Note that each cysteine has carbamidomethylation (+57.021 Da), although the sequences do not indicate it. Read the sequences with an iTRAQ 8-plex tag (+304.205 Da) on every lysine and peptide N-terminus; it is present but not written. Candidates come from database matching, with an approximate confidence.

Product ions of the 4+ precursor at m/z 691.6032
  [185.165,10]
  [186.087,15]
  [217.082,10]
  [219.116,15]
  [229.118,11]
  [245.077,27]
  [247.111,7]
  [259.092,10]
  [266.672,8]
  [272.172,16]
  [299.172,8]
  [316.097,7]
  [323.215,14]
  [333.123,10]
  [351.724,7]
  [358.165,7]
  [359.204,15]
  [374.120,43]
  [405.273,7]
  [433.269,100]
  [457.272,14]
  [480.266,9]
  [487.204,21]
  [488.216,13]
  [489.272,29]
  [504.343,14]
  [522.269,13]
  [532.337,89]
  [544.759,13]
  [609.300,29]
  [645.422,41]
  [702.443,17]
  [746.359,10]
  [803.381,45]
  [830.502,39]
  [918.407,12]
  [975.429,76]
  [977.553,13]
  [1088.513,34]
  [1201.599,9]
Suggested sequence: QVLGQM[+15.9949]VIDEELLGDGHSYSPR
Posterior probability: 99%
Elemental formula: C112[13C]7H191N32[15N]O40S
Calculated monoisotopic mass: 2762.3852 Da
Error: -0.5 ppm
Backbone bonds with an ion: 15 of 21
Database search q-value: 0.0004
Protein match: Proteasome subunit beta type-4 (Psmb4, G3V8U9)
Residues: 185-206
Fragment matches:
272.172	y2
359.204	y3
522.269	y4
609.300	y5
746.359	y6
803.381	y7
918.407	y8
975.429	y9
488.216	y9 2+
1088.513	y10
544.759	y10 2+
1201.599	y11
433.269	b1
532.337	b2
645.422	b3
702.443	b4
830.502	b5
405.273	a1
504.343	a2
186.087	int GQ
217.082	int DE-CO
219.116	int M[+15.9949]V-CO
229.118	int ID
245.077	int DE
247.111	int M[+15.9949]V
259.092	int EE
299.172	int LGQ
333.123	int GQM[+15.9949]
358.165	int IDE
374.120	int DEE
487.204	int IDEE

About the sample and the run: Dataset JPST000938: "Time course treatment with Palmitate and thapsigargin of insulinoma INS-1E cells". The sample analysed here came from Rattus rattus. Conditions of this sample: material: INS-1E insulinoma cells; strain: INS-1E. For digestion, trypsin was used. Setup: LTQ Orbitrap Velos, HCD.